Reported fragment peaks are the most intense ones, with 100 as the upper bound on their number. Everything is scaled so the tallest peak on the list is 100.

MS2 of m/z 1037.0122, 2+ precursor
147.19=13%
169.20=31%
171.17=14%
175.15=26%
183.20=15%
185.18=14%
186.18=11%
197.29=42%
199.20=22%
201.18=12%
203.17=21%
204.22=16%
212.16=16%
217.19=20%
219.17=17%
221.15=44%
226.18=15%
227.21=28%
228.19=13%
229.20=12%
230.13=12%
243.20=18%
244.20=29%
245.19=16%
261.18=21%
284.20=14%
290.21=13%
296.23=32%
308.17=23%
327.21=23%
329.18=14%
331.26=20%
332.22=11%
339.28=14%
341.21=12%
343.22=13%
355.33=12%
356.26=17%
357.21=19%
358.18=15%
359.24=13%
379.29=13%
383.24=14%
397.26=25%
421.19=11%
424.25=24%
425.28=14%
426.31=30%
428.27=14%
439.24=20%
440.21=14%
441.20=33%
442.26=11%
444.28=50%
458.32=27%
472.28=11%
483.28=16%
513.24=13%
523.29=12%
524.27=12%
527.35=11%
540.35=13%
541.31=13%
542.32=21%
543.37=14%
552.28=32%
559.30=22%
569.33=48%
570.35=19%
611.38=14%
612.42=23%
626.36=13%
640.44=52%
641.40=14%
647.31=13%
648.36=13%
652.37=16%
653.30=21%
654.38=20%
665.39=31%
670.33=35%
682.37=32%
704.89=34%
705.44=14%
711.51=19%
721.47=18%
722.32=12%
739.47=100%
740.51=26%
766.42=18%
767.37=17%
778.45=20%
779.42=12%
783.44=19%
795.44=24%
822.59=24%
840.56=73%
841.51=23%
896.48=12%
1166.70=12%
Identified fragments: 221.15 y2 +SD, 308.17 y3 +S, 439.24 y4 +M, 552.28 y5 +I, 665.39 y6 +L, 244.20 b2 +KD, 357.21 b3 +L, 444.28 b4 +S, 541.31 b5 +P, 640.44 b6 +V, 739.47 b7 +V, 840.56 b8 +T, 1166.70 b11 +PND, 704.89 b13(2+) +NQ, 203.17 y2-18, 421.19 y4-18, 226.18 b2-18, 227.21 b2-17, 339.28 b3-18, 426.31 b4-18, 523.29 b5-18, 524.27 b5-17, 721.47 b7-18, 822.59 b8-18, 612.42 a6, 711.51 a7, 641.40 b6 M+1, 740.51 b7 M+1, 841.51 b8 M+1
Potential peptides:
1. KDLSPVVTPNDNQLIMSSD - 98%
Modifications: none
Calculated monoisotopic mass: 2072.0096 Da
Explained intensity: 39%
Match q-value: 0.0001
Residues the ladder does not order: K1-D2, P9-D11, N12-Q13, S18-D19

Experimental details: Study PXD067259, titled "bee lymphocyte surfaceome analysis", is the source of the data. Sample: Apis mellifera. Experimental condition: material: hemocytes; extract: cell-surface tryptic shaving peptides. Proteolysis was carried out with trypsin. The instrument was Orbitrap Exploris 240, and the fragmentation method was HCD. Fragment tolerance: 0.5 m/z.